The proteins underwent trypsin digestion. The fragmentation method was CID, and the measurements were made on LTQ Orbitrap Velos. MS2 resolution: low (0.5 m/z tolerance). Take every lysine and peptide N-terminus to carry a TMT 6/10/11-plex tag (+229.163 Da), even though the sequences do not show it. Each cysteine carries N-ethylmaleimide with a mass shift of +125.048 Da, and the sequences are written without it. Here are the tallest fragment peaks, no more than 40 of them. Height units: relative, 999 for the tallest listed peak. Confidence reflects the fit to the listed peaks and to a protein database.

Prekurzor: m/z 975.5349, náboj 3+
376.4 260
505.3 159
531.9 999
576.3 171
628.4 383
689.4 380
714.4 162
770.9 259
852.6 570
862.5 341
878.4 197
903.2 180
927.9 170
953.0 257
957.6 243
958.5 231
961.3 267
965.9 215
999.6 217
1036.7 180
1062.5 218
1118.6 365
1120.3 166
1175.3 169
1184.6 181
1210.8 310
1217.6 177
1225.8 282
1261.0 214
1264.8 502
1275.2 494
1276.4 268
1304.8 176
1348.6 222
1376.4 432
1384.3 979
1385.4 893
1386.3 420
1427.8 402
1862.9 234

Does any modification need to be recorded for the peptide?
No reportable modification.

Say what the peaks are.
376.4 is y1; 505.3 is y2; 862.5 is y3; 1062.5 is y5; 531.9 is y5^2; 1264.8 is y7; 1427.8 is y8; 714.4 is y8^2; 770.9 is y9^2; 927.9 is y12^2; 1118.6 is y15^2; 1175.3 is y16^2; 1225.8 is y17^2; 1261.0 is y18^2; 1304.8 is y19^2; 576.3 is b4; 689.4 is b5; 852.6 is b6; 999.6 is b7; 1184.6 is b9; 628.4 is b10^2; 1862.9 is b15; 1210.8 is b18^2; 1275.2 is b19^2; 957.6 is y4-H2O

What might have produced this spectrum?
SSATLYFANAELYSDSLKEK
Reliability: 0.99

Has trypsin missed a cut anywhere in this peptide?
1 in total, after K18.

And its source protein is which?
Solute carrier family 26 member 6 (Slc26a6, Q8CIW6), residues 546 to 565.

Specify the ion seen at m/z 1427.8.
The ion y8 accounts for m/z 1427.8: the last 8 residues (YSDSLKEK), charge 1+.